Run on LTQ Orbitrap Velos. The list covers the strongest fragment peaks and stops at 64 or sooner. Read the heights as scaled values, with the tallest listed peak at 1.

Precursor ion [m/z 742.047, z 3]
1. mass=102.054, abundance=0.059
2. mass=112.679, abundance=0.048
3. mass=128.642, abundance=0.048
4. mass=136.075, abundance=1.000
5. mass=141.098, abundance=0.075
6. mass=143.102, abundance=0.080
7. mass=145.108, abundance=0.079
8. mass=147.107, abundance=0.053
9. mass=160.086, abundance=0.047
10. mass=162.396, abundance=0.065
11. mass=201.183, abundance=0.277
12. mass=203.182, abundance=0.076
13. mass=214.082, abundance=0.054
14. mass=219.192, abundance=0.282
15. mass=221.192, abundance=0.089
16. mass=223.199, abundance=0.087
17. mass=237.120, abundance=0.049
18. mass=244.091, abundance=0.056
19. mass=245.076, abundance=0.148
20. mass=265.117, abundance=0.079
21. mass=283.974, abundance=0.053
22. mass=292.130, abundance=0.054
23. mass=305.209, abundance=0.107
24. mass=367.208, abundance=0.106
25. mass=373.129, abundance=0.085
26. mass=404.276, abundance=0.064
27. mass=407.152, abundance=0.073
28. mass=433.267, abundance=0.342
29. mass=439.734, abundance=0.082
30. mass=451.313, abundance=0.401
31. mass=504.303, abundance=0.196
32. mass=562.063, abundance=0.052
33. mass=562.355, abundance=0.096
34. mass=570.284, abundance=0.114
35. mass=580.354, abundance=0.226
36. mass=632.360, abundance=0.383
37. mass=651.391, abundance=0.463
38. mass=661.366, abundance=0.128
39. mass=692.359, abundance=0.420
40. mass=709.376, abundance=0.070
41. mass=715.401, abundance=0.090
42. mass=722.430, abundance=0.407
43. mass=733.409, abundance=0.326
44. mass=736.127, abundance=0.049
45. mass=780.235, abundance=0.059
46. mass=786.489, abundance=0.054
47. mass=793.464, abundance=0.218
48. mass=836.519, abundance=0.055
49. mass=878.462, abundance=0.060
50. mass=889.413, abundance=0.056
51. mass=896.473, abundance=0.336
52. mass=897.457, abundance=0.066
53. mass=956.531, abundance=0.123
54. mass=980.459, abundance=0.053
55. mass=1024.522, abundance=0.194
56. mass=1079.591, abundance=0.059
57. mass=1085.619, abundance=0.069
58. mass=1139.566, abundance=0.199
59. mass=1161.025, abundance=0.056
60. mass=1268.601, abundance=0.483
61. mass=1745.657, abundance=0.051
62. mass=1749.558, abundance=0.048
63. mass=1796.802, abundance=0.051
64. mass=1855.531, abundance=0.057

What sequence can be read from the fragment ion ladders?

Neutral mass 2223.119 Da (precursor m/z 742.047, 3+).

From a start of water plus a proton (19.018), the y ions read from the C-terminal end:
y1 451.313: +432.295 = K(+304.21)
y2 580.354: +129.041 = E
y3 651.391: +71.037 = A
y4 722.430: +71.039 = A
y5 793.464: +71.034 = A
y6 956.531: +163.067 = Y
Remainder from the last y ion to MH+: 1267.60 = unidentified residues

b ions: N-terminus first, starting mass one proton (1.007):
b1 433.267: +432.260 = Q with the terminal +304.21
b2 504.303: +71.036 = A
b3 632.360: +128.057 = Q
b4 733.409: +101.049 = T
b5 896.473: +163.064 = Y
b6 1024.522: +128.049 = Q
b7 1139.566: +115.044 = D
b8 1268.601: +129.035 = E

Match = [iTRAQ8plex]-QAQTYQDEYAAAEK[iTRAQ8plex], mass (calc.) = 2223.127 Da.

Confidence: very strong
Annotated peaks: y1 (451.313); y2 (580.354); y3 (651.391); y4 (722.430); y5 (793.464); y6 (956.531); b1 (433.267); b2 (504.303); b3 (632.360); b4 (733.409); b5 (896.473); b6 (1024.522); b7 (1139.566); b8 (1268.601); y2-H2O (562.355); b4-H2O (715.401); b5-H2O (878.462); int(TY-CO) (237.120); int(QD) (244.091); int(DE) (245.076); int(TY) (265.117); int(YQ) (292.130); int(QDE) (373.129); int(YQD) (407.152); Imm-E (102.054); Imm-Y (136.075); tag ion (305.209)